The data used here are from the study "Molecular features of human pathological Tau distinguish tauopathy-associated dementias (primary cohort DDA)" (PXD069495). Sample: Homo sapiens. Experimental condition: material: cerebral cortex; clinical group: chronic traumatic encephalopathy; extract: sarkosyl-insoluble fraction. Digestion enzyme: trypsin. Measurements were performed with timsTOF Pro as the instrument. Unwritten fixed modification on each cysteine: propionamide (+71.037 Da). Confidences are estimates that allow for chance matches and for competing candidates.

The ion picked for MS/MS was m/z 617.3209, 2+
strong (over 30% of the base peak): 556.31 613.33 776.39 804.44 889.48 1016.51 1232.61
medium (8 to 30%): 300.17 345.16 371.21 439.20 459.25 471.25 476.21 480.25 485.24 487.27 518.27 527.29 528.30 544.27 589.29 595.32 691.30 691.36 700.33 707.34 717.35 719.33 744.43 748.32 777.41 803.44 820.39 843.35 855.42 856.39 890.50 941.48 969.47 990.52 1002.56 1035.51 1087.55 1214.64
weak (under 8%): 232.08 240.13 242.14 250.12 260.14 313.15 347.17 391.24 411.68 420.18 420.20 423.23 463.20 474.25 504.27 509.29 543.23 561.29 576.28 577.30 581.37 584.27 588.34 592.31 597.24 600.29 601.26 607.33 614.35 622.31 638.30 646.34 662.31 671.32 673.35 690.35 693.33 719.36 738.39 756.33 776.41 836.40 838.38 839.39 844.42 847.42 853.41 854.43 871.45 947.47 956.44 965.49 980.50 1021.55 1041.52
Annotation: 459.25 (y5+) | 556.31 (y6+ +P) | 613.33 (y7+ +G) | 776.39 (y8+ +Y) | 889.48 (y9+ +L) | 1002.56 (y10+ +L) | 232.08 (b2+ +GC) | 345.16 (b3+ +L) | 595.32 (y7-H2O+) | 854.43 (b8-H2O+)
Suggested sequence: GCLLYGPPGTGK (confident)
Modifications: only the fixed ones | Elemental formula: C55H88N14O16S | Theoretical neutral mass: 1232.6223 Da | Explained intensity: 31% | Observed mass: 1232.627 Da | Order taken from the database: G1-C2, P8-K12